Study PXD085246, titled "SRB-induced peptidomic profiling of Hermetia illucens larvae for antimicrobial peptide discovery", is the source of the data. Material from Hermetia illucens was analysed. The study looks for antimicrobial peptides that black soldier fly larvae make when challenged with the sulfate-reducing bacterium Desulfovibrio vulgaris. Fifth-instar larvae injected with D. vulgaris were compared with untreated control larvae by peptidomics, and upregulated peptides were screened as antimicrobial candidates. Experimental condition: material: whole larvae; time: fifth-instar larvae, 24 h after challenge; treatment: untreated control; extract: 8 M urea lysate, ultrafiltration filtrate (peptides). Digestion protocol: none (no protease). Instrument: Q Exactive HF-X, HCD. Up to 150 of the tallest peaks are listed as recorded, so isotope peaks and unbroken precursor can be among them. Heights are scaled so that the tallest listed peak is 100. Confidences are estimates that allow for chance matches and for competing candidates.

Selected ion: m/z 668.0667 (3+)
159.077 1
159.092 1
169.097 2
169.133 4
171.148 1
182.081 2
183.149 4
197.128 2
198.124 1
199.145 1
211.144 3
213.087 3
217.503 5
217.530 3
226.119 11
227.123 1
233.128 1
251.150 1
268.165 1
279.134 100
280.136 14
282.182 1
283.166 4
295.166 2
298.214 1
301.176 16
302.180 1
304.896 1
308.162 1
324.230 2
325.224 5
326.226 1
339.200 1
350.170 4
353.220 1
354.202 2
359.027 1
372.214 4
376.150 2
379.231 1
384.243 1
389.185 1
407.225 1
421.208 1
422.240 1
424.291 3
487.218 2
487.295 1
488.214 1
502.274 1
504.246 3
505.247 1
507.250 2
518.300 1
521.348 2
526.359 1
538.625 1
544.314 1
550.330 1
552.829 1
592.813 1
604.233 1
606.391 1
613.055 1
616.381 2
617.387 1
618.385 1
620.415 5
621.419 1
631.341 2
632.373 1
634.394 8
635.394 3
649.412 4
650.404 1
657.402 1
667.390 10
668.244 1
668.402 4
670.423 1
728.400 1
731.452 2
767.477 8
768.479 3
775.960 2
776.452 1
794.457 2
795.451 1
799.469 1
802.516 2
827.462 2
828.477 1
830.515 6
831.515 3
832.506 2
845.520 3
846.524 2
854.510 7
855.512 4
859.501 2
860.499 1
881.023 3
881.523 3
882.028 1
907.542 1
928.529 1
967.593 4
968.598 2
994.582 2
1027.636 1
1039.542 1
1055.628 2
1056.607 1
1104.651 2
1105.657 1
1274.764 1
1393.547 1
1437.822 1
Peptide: (ac)-AKPILYGLHLSPPVRSVL - 90%
PTMs: acetylation on the N-terminus | Elemental formula: C95H156N24O23 | Precursor error: +0.4 ppm | Matched intensity: 13% | Bonds covered: 10 of 17 | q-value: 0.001 | Source protein: GST N-terminal domain-containing protein (HERILL_LOCUS6128, A0A7R8YRR6) | Location: 2-19 | Neutral mass: 2001.178 Da | Residues whose order the peaks leave open: A1-K2, G7-L8, P13-L18
Peak annotations: 767.48 -> y7+, 854.51 -> y8+, 967.59 -> y9+, 855.51 -> y8+ iso1, 881.52 -> y16++ iso1, 881.02 -> y16++, 768.48 -> y7+ iso1, 1104.65 -> y10+, 968.60 -> y9+ iso1, 775.96 -> y14++, 552.83 -> y10++, 882.03 -> y16++ iso2, 544.31 -> y10-NH3++, 1274.76 -> y12+, 518.30 -> b9++, 1437.82 -> y13+, 1105.66 -> y10+ iso1, 384.24 -> y7++, 670.42 -> y6+, 339.20 -> b3+